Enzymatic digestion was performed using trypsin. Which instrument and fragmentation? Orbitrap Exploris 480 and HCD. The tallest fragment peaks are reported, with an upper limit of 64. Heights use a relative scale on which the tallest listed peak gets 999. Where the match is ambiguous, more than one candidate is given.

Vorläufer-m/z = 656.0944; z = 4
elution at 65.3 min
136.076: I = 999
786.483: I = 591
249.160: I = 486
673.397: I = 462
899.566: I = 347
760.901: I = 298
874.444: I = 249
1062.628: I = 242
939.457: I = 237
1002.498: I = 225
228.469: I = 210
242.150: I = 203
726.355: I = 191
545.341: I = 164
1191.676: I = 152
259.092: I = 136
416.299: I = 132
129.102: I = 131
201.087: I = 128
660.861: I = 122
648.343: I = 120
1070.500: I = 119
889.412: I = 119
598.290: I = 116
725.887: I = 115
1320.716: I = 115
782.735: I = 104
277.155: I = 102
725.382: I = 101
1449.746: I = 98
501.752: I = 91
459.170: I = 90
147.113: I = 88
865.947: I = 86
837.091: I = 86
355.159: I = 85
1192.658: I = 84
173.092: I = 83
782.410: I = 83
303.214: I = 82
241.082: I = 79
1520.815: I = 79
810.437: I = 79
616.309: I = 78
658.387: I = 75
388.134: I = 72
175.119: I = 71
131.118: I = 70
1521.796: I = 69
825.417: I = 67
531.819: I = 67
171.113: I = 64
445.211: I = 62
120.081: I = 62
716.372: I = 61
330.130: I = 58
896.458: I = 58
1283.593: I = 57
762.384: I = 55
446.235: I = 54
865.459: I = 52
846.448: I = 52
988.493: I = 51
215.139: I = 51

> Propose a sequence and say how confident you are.
LYNRTPEQVAEEEYLLQELRK - 0.99

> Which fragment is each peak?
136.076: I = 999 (imm. Y)
786.483: I = 591 (y6)
249.160: I = 486 (a2)
673.397: I = 462 (y5)
899.566: I = 347 (y7)
760.901: I = 298 (y12^2+)
874.444: I = 249 (b7)
1062.628: I = 242 (y8)
939.457: I = 237 (?)
1002.498: I = 225 (b8)
228.469: I = 210 (?)
242.150: I = 203 (internal LQ)
726.355: I = 191 (?)
545.341: I = 164 (y4)
1191.676: I = 152 (y9)
259.092: I = 136 (internal EE)
416.299: I = 132 (y3)
129.102: I = 131 (y1-H2O)
201.087: I = 128 (internal AE)
660.861: I = 122 (y10^2+)
648.343: I = 120 (b5)
1070.500: I = 119 (?)
889.412: I = 119 (?)
598.290: I = 116 (?)
725.887: I = 115 (y11^2+ iso1)
1320.716: I = 115 (y10)
782.735: I = 104 (?)
277.155: I = 102 (b2)
725.382: I = 101 (y11^2+)
1449.746: I = 98 (y11)
501.752: I = 91 (b8^2+)
459.170: I = 90 (internal AEEE)
147.113: I = 88 (y1)
865.947: I = 86 (y14-NH3^2+)
837.091: I = 86 (?)
355.159: I = 85 (internal PEQ)
1192.658: I = 84 (?)
173.092: I = 83 (internal AE-CO)
782.410: I = 83 (y19^3+)
303.214: I = 82 (y2)
241.082: I = 79 (internal EE-H2O)
1520.815: I = 79 (?)
810.437: I = 79 (y13^2+)
616.309: I = 78 (?)
658.387: I = 75 (?)
388.134: I = 72 (internal EEE)
175.119: I = 71 (?)
131.118: I = 70 (?)
1521.796: I = 69 (?)
825.417: I = 67 (?)
531.819: I = 67 (y8^2+)
171.113: I = 64 (internal VA)
445.211: I = 62 (?)
120.081: I = 62 (?)
716.372: I = 61 (y11-H2O^2+)
330.130: I = 58 (internal AEE)
896.458: I = 58 (?)
1283.593: I = 57 (?)
762.384: I = 55 (?)
446.235: I = 54 (?)
865.459: I = 52 (y14-H2O^2+)
846.448: I = 52 (a7)
988.493: I = 51 (?)
215.139: I = 51 (?)

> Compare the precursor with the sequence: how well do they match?
-0.5 ppm, based on a calculated m/z of 656.0947.

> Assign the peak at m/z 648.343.
The ion at m/z 648.343 is b5, corresponding to the first 5 residues (LYNRT), charge 1+.